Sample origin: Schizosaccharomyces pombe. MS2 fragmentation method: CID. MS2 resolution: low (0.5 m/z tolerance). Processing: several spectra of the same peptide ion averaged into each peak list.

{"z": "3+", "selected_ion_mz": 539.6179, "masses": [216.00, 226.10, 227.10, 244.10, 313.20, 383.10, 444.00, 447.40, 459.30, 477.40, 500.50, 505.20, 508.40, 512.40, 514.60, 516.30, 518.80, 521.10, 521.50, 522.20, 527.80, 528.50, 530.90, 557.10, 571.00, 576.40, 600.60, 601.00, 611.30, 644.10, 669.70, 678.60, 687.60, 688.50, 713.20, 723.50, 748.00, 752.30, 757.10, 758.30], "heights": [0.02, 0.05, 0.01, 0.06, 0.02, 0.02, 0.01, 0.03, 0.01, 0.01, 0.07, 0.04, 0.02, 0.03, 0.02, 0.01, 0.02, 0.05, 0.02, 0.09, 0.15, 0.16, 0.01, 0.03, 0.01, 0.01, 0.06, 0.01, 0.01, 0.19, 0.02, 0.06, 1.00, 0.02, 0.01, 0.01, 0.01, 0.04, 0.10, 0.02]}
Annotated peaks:
512.40,y_4
500.50,y_8(2+)
557.10,y_9(2+)
600.60,y_10(2+)
644.10,y_11(2+)
687.60,y_12(2+)
244.10,b_2
505.20,b_5
226.10,b_2-H2O
Putative peptide: NESSSILQFVSLHR
Posterior probability: 0.99
Other contenders: n/a
Modified residues: none; Calculated monoisotopic mass: 1615.8318 Da; Intensity explained: 60%; Species: Schizosaccharomyces pombe